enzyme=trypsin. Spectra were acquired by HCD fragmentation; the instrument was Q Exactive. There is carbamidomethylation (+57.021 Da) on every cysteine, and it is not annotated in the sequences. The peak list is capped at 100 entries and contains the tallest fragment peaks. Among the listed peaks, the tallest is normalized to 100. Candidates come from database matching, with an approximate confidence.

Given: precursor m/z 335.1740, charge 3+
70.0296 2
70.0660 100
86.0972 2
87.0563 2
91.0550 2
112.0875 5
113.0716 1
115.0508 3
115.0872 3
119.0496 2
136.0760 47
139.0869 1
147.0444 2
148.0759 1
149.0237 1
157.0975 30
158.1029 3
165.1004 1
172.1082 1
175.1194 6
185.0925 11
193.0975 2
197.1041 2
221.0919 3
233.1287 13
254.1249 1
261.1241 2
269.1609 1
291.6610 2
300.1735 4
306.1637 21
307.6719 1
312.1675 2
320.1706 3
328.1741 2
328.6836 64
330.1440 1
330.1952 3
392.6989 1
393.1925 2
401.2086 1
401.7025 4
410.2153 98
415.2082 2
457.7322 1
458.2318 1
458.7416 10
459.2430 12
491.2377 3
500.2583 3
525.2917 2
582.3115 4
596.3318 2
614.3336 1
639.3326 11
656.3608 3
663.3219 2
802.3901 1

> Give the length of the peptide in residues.
10 amino acid residues.

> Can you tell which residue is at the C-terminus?
Arginine, written R.

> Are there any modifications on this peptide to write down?
No, none to report.

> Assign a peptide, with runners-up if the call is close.
SPYGGGRPGR [0.99]

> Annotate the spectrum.
70.07: immonium P
410.22: y8^2+
328.68: y7^2+
136.08: immonium Y
157.10: a2
306.16: y9^3+
233.13: int. PY-28
639.33: y7-17
185.09: b2
458.74: y9^2+
175.12: y1
112.09: immonium R-17
401.70: y8-17^2+
300.17: y6^2+
582.31: y6-17
221.09: int. YG
320.17: y7-17^2+
158.10: a2 M+1
656.36: y7
115.05: int. GG
328.17: int. GGGR
312.17: y3-17
525.29: y5-17
193.10: int. YG-28
87.06: int. GG-28
261.12: int. PY
291.66: y6-17^2+
330.14: b3-18
802.39: y8-17
165.10: y3^2+